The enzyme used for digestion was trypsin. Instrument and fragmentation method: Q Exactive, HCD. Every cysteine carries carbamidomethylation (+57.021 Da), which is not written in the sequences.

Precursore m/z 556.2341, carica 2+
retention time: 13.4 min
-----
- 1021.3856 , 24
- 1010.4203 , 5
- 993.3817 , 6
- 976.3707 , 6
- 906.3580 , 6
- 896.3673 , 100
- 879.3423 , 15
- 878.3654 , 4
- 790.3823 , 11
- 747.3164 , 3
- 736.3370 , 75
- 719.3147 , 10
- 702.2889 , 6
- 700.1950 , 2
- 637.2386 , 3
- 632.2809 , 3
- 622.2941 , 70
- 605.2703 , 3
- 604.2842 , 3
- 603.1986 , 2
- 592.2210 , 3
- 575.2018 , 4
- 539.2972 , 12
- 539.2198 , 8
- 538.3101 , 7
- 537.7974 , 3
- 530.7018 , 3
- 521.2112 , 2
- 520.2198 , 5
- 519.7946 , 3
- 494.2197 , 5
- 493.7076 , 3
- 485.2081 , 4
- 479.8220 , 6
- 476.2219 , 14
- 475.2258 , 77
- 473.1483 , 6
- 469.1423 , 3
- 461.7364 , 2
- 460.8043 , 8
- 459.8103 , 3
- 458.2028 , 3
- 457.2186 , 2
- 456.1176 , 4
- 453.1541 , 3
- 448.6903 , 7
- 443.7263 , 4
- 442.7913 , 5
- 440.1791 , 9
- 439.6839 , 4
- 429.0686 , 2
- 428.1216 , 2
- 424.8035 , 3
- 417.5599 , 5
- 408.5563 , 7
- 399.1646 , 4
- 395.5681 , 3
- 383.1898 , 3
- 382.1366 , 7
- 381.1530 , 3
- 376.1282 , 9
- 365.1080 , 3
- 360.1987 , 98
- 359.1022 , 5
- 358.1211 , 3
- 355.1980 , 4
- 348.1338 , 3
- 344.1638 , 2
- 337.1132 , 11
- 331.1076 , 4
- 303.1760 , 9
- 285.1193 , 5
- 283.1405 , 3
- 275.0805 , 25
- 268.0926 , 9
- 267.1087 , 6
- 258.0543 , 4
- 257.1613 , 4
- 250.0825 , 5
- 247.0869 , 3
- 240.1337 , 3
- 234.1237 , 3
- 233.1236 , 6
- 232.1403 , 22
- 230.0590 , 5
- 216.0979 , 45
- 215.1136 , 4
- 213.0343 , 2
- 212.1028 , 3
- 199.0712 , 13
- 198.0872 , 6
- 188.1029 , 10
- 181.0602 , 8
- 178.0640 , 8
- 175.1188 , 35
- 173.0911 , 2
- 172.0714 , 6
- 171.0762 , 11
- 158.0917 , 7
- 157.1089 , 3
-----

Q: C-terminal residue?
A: R = arginine.

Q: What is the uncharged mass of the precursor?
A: 1110.454 Da, where the mass equals 2 times (m/z − 1.00728).

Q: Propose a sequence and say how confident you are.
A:
* TNCNFDGAGR (0.99)

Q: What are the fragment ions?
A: 157.11 [y1-H2O], 158.09 [y1-NH3], 175.12 [y1], 188.10 [a2], 198.09 [b2-H2O], 199.07 [b2-NH3], 215.11 [y2-NH3], 216.10 [b2], 232.14 [y2], 247.09 [internal-NC-CO], 275.08 [internal-NC], 303.18 [y3], 348.13 [a3], 358.12 [b3-H2O], 359.10 [b3-NH3], 360.20 [y4], 376.13 [b3], 439.68 [y8-H2O++], 448.69 [y8++], 457.22 [y5-H2O], 458.20 [y5-NH3], 473.15 [b4-NH3], 475.23 [y5], 604.28 [y6-H2O], 605.27 [y6-NH3], 622.29 [y6], 637.24 [b5], 719.31 [y7-NH3], 736.34 [y7], 879.34 [y8-NH3], 896.37 [y8], 993.38 [y9-NH3]

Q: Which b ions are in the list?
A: b2, b3 and b5.

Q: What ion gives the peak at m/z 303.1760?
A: That peak, m/z 303.1760, is y3: the last 3 residues (AGR), charge 1+.